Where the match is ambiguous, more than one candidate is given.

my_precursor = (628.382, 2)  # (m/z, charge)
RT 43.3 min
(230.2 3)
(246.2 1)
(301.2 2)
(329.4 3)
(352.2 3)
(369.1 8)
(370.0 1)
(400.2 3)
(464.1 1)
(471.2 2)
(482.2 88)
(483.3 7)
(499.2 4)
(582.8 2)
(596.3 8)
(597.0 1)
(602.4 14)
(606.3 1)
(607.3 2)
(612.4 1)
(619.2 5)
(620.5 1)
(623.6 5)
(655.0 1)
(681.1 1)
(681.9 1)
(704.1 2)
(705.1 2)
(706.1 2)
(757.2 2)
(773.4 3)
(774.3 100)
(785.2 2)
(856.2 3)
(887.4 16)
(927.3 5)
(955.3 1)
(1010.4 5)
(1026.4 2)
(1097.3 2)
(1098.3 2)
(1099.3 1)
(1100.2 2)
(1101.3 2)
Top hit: (+229.16)-AVAPLTVEAR (very likely)
Elemental formula: C53[13C]4H99N14[15N]O16; Calculated monoisotopic mass: 1254.7499 Da; Explained intensity: 6%; Bond coverage: 4 of 9; Protein match: Serine/threonine-protein kinase WNK3 (Wnk3, Q80XP9); Residues whose order the peaks leave open: P4-E8, A9-R10
Ion assignments:
(230.2 3) ?
(246.2 1) ?
(301.2 2) b1+
(329.4 3) ?
(352.2 3) ?
(369.1 8) ?
(370.0 1) ?
(400.2 3) b2+
(464.1 1) ?
(471.2 2) b3+
(482.2 88) ?
(483.3 7) ?
(499.2 4) ?
(582.8 2) ?
(596.3 8) ?
(597.0 1) ?
(602.4 14) ?
(606.3 1) ?
(607.3 2) ?
(612.4 1) ?
(619.2 5) parent-H2O++
(620.5 1) ?
(623.6 5) ?
(655.0 1) ?
(681.1 1) ?
(681.9 1) ?
(704.1 2) ?
(705.1 2) ?
(706.1 2) ?
(757.2 2) ?
(773.4 3) ?
(774.3 100) ?
(785.2 2) ?
(856.2 3) y8+
(887.4 16) ?
(927.3 5) ?
(955.3 1) ?
(1010.4 5) b8+
(1026.4 2) ?
(1097.3 2) ?
(1098.3 2) ?
(1099.3 1) ?
(1100.2 2) ?
(1101.3 2) ?

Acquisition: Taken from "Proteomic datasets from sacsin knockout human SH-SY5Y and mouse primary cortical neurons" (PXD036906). The origin of the sample is Mus musculus. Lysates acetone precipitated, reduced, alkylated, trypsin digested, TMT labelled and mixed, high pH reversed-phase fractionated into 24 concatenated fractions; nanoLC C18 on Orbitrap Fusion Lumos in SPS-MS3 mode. The proteins underwent trypsin digestion. Fragmentation was done with CID. MS2 resolution: low (0.5 m/z tolerance).